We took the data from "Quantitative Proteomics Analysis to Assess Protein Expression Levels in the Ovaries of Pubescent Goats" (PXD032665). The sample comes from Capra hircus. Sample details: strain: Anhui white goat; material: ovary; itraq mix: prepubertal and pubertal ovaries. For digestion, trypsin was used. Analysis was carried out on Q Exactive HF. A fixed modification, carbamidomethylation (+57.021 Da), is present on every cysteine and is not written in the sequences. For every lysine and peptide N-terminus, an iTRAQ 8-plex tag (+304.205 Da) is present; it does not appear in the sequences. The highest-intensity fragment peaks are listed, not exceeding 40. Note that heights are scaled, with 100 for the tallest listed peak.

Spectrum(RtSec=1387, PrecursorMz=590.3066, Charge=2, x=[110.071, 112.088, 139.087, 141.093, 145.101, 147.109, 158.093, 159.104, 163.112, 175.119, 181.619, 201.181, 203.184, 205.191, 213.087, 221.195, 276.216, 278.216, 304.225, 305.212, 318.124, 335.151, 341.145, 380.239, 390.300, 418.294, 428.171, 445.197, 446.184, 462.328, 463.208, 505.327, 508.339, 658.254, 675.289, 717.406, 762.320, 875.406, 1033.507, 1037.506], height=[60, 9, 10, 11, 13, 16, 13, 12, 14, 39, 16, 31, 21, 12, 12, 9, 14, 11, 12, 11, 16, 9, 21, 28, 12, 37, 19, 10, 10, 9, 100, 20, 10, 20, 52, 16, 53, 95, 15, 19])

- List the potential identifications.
  1) LSPDQCR: very strong

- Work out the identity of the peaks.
  175.119 = y1 +R; 335.151 = y2 +C; 463.208 = y3 +Q; 675.289 = y5 +PD; 762.320 = y6 +S; 418.294 = b1 +L; 505.327 = b2 +S; 717.406 = b4 +PD; 158.093 = y1-NH3; 318.124 = y2-NH3; 445.197 = y3-H2O; 446.184 = y3-NH3; 658.254 = y5-NH3; 390.300 = a1; 213.087 = int PD; 341.145 = int PDQ; 112.088 = imm R-NH3; 305.212 = intact tag

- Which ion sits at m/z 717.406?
  The signal at m/z 717.406 corresponds to b4, namely the first 4 residues (LSPD), charge 1+.

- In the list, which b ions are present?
  b1, b2 and b4.

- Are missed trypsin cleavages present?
  None.

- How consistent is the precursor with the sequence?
  Calc. m/z 590.3083, error -2.9 ppm.